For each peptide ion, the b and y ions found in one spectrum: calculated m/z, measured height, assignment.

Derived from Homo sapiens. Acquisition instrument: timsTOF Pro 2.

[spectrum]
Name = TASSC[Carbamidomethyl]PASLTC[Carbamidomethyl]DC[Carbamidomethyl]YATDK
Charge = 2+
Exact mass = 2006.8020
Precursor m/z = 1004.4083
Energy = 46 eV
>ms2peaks
1. 363.187; 88 y3
2. 434.225; 91 y4
3. 507.187; 80 b5
4. 597.288; 99 y5
5. 604.240; 68 b6
6. 675.277; 46 b7
7. 757.319; 100 y6
8. 1032.376; 62 y8
9. 1133.424; 84 y9
10. 1246.508; 65 y10
11. 1501.630; 32 y13

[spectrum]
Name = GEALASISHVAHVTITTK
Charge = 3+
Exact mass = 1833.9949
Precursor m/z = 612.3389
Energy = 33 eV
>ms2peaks
1. 349.208; 100 y3
2. 371.193; 71 b4
3. 553.819; 80 y10^2
4. 563.340; 56 y5
5. 597.336; 62 y11^2
6. 662.408; 73 y6
7. 687.362; 54 b14^2
8. 697.394; 83 y13^2
9. 732.912; 79 y14^2
10. 789.454; 71 y15^2
11. 799.467; 44 y7
12. 824.973; 52 y16^2
13. 870.504; 55 y8
14. 969.573; 44 y9

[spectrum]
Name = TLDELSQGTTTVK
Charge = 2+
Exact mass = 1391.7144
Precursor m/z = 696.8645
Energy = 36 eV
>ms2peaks
1. 330.166; 34 b3
2. 347.229; 39 y3
3. 448.277; 51 y4
4. 459.209; 39 b4
5. 549.324; 22 y5
6. 572.293; 26 b5
7. 606.346; 68 y6
8. 659.325; 30 b6
9. 734.404; 29 y7
10. 787.383; 23 b7
11. 821.436; 100 y8
12. 844.405; 27 b8
13. 934.520; 53 y9
14. 945.452; 6 b9
15. 1063.563; 38 y10
16. 1178.590; 49 y11
17. 1291.674; 13 y12

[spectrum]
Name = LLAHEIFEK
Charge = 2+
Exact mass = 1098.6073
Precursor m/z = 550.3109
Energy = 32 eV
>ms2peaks
1. 298.213; 13 b3
2. 423.224; 25 y3
3. 435.271; 33 b4
4. 536.308; 41 y4
5. 564.314; 63 b5
6. 665.350; 66 y5
7. 677.398; 50 b6
8. 802.409; 100 y6
9. 824.466; 19 b7
10. 873.446; 16 y7
11. 953.509; 22 b8
12. 986.531; 36 y8